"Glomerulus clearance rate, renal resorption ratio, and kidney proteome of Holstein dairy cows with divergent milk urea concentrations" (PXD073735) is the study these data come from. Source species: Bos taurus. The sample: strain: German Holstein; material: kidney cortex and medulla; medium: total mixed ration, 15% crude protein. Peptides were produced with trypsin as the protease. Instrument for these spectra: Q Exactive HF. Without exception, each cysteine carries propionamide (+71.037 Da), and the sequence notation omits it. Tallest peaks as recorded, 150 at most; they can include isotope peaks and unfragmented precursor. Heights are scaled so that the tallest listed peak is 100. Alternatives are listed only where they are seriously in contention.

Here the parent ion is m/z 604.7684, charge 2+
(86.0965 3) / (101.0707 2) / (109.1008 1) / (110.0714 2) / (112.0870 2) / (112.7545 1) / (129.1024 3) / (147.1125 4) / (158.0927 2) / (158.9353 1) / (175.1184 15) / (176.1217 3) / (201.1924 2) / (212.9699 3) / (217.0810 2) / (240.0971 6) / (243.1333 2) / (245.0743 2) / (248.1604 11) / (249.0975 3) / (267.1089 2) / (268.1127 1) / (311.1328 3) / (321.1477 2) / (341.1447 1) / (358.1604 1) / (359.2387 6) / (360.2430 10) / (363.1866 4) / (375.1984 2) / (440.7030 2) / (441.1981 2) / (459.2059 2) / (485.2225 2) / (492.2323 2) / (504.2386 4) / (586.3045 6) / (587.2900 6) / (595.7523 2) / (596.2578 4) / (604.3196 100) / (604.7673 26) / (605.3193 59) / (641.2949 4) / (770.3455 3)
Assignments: immonium Q (101.0707), immonium H (110.0714), immonium R-NH3 (112.0870), y1-NH3 (158.0927), y1 (175.1184), y1 13C (176.1217), b2 (240.0971), b3 (311.1328), y5²⁺ (321.1477), y3 (375.1984), y7-H2O²⁺ (440.7030), y7-NH3²⁺ (441.1981), y8²⁺ (485.2225), y4 (504.2386), precursor-H2O²⁺ (595.7523), precursor-NH3²⁺ (596.2578), precursor²⁺ (604.7673), y5 (641.2949), y6 (770.3455)
Putative IDs: {"(-17.03)-QQAQEHEAER": "99%"}
Modified residues: cyclisation to pyroglutamate on the N-terminus | Molecular formula: C48H73N17O20 | Calculated mass: 1207.5218 Da | Precursor error: +0.4 ppm | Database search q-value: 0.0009 | Protein match: Rab GTPase-binding effector protein 2 (RABEP2, A4FUG8) | Position in protein: 430-439 | Organism: Bos taurus